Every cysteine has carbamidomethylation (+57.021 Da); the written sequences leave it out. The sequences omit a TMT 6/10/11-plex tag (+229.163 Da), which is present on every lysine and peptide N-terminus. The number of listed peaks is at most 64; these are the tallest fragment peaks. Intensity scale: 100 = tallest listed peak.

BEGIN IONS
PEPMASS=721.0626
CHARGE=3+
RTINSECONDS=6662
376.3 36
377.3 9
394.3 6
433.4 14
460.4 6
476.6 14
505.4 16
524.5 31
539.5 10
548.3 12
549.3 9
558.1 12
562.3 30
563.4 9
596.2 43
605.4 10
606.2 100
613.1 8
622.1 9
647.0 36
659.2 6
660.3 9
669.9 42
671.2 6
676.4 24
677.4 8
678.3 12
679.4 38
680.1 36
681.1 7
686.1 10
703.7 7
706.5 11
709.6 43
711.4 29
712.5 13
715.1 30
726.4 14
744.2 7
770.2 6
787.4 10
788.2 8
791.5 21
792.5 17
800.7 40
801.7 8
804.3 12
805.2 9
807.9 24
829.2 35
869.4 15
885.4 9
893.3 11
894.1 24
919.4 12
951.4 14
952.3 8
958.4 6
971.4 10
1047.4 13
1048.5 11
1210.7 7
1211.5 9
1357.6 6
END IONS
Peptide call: LYTALQQYFQNGEK (high, 99%)
Formula: C94[13C]8H155N21[15N]2O28
Precursor mass error: +1.8 ppm
Share of listed intensity explained: 45%
Bonds covered: 10 of 13
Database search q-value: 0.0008
Protein: Anaphase-promoting complex subunit 5 (Anapc5, Q8BTZ4)
Location: 142-155
Precursor neutral mass: 2160.166 Da
Order taken from the database: L1-A4
Annotated peaks: y1 at 376.3, y2 at 505.4, y3 at 562.3, y4 at 676.4, y5 at 804.3, y7^2+ at 558.1, y8^2+ at 622.1, y9^2+ at 686.1, b4 at 678.3, b5 at 791.5, b6 at 919.4, b6^2+ at 460.4, b7^2+ at 524.5, b8 at 1210.7, b8^2+ at 606.2, b9^2+ at 679.4, b11^2+ at 800.7, b12^2+ at 829.2, p-18^3+ at 715.1, y1 isotope at 377.3, y3 isotope at 563.4, y4 isotope at 677.4

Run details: Sample species: Mus musculus. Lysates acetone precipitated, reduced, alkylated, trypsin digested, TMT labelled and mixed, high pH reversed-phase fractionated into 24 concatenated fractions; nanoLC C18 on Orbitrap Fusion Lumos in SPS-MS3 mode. enzyme=trypsin. Method used for fragmentation: CID. Fragment tolerance: 0.5 m/z.